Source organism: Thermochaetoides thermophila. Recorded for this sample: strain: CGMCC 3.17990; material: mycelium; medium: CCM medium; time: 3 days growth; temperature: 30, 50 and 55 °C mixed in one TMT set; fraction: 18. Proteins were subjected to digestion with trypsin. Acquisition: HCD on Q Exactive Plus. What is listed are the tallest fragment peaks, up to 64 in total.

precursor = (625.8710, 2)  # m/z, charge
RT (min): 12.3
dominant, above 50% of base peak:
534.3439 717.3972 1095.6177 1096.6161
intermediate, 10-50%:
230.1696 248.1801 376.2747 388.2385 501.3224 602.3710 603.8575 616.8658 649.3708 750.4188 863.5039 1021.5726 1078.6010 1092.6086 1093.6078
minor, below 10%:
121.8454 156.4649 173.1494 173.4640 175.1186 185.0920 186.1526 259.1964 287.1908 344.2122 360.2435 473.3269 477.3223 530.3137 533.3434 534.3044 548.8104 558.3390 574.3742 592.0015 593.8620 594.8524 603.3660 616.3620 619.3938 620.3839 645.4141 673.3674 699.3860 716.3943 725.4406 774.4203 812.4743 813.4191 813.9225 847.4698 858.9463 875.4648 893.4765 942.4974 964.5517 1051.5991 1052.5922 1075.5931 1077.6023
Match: [TMT6plex]-GTLTDGTK[TMT6plex] (99%)
Modified residues: a TMT 6/10/11-plex tag on the N-terminus and a TMT 6/10/11-plex tag on K8
Chemical formula: C48[13C]8H97N11[15N]2O18
Calculated mass: 1249.7284 Da
Intensity explained: 50%
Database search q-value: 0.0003
Organism: Chaetomium thermophilum
Measured neutral mass: 1249.727 Da
Residues the ladder does not order: none
Assigned peaks: tag ion = 230.17, a1 = 259.20, b1 = 287.19, a2 = 360.24, y1 = 376.27, b2 = 388.24, a3 = 473.33, y2 = 477.32, b3 = 501.32, y3 = 534.34, a4 = 574.37, b4 = 602.37, p-H2O^2+ = 616.87, y4 = 649.37, b5-H2O = 699.39, b5 = 717.40, y5 = 750.42, b6 = 774.42, a7 = 847.47, y6 = 863.50, b7 = 875.46, y7 = 964.55